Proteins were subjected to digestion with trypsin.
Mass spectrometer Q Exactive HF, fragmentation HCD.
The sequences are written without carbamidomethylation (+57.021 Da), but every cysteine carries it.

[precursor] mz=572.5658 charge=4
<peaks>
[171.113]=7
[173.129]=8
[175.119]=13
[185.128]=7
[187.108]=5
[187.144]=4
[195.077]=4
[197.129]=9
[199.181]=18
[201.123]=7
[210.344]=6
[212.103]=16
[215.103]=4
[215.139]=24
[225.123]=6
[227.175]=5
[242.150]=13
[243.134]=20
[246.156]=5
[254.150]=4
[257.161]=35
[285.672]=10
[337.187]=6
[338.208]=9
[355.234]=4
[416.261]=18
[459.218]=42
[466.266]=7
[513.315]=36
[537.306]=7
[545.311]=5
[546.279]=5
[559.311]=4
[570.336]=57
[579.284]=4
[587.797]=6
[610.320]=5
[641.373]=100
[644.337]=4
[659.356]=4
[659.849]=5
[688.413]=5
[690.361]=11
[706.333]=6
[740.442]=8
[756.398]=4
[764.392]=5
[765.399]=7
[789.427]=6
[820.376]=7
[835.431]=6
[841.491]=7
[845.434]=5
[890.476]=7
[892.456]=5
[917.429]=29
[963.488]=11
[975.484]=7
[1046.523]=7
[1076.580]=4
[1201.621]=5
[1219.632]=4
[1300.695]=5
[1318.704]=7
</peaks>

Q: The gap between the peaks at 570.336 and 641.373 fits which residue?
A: The interval measures 71.037 and matches alanine (A), residue mass 71.037.

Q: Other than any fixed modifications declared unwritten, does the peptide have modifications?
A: None to report.

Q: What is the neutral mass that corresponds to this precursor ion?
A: Taking the proton mass 1.00728 off the m/z and then multiplying by 4 gives 2286.234 Da.

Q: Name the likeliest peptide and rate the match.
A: ELLQAGLLHEDVQTVAGPGLAR, 0.99

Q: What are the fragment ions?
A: y(1) 175.119 | y(2) 246.156 | y(4) 416.261 | y(5) 513.315 | y(5)++ 257.161 | y(6) 570.336 | y(6)++ 285.672 | y(7) 641.373 | y(8) 740.442 | y(9) 841.491 | y(16)+++ 559.311 | b(2) 243.134 | b(11) 1219.632 | b(11)++ 610.320 | b(12) 1318.704 | b(12)++ 659.849 | b(2)-H2O 225.123 | b(3)-H2O 338.208 | b(4)-H2O 466.266 | b(5)-H2O 537.306 | b(11)-H2O 1201.621 | b(12)-H2O 1300.695 | b(14)-H2O++ 765.399 | a(2) 215.139 | int. GL 171.113 | int. TV-CO 173.129 | int. LA 185.128 | int. DV-CO 187.108 | int. LL-CO 199.181 | int. TV 201.123 | int. GPG 212.103 | int. DV 215.103 | int. LL 227.175 | int. LQ 242.150 | int. LLQ 355.234